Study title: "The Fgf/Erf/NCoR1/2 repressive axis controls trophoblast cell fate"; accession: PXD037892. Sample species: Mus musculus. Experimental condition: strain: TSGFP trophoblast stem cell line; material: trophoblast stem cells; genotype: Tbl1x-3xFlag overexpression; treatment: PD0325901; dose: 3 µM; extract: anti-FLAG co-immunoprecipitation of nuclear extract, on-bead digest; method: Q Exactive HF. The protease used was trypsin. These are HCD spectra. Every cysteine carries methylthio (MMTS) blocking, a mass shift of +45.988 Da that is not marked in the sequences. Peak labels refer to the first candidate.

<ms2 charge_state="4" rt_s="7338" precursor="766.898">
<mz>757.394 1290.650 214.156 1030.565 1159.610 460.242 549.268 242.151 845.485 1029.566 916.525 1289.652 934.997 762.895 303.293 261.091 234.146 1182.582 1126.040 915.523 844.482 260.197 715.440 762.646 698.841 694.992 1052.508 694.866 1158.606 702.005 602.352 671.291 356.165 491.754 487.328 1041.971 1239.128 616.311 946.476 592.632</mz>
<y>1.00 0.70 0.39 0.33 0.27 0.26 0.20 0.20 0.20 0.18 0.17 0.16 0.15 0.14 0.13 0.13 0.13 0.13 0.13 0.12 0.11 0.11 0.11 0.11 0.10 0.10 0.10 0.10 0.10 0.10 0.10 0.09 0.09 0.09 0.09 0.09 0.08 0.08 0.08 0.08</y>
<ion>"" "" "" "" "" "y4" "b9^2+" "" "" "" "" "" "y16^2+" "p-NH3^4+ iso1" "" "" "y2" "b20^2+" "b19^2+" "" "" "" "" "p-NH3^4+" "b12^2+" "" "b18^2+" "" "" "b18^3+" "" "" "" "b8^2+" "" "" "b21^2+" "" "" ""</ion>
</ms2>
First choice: DRKPLQEDDVAEIQHAEEFLIKPESK
Match probability: 90%
Modifications: none
Share of listed intensity explained: 24%
Bond coverage: 10 of 25
From protein: H/ACA ribonucleoprotein complex subunit DKC1 (Dkc1, Q9ESX5)
Taxon: Mus musculus
Residues the ladder does not order: D1-D8, A11-E12, I13-E18, P23-E24, S25-K26